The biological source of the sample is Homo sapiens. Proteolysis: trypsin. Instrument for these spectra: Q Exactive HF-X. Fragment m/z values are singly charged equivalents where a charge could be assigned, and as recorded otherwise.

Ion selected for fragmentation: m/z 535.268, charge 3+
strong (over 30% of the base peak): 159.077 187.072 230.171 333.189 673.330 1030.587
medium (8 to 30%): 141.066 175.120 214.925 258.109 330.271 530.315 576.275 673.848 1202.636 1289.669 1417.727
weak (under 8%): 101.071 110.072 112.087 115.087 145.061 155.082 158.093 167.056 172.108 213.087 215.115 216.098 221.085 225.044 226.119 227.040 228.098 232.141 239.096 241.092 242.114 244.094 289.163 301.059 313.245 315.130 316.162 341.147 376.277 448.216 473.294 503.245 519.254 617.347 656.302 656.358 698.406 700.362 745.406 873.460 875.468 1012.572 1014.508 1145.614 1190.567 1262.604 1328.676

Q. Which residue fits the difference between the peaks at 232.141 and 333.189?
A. Spacing 101.048 -> threonine (T), residue mass 101.048.

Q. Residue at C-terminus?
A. Arginine [R].

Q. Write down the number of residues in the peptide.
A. Length: 15 residues.

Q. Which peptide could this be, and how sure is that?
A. DAAGSGDK[TMT6plex]PGADTGR (high)

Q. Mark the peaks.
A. a2 = 159.08; b2 = 187.07; cleaved tag = 230.17; y3 = 333.19; y7 = 673.33; y8 = 1030.59; y12++ = 673.85; y6 = 576.28; y1 = 175.12; y13 = 1417.73; y10 = 1202.64; y11 = 1289.67; internal GDK[TMT6plex] = 530.32; b3 = 258.11; internal PGAD = 341.15; y12-H2O = 1328.68; y1-NH3 = 158.09; internal PG = 155.08; y3-NH3 = 316.16; internal GS = 145.06; y9 = 1145.61; y4 = 448.22; imm. R-NH3 = 112.09; b4 = 315.13; y5 = 519.25; internal SGDK[TMT6plex] = 617.35; internal DK[TMT6plex] = 473.29; y7-NH3 = 656.30; y2-NH3 = 215.12; internal PGA = 226.12; y8-H2O = 1012.57; y4-NH3++ = 216.10; y2 = 232.14; internal GAD = 244.09; y13-H2O++ = 700.36

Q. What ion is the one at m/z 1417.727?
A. At m/z 1417.727 the ion is y13, which denotes the last 13 residues (AGSGDKPGADTGR), charge 1+.

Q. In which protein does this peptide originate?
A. Large ribosomal subunit protein mL53 (MRPL53, Q96EL3), residues 98 to 112.

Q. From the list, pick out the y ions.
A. y1, y2, y3, y4, y5, y6, y7, y8, y9, y10, y11, y12 and y13.

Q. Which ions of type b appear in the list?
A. b2, b3 and b4.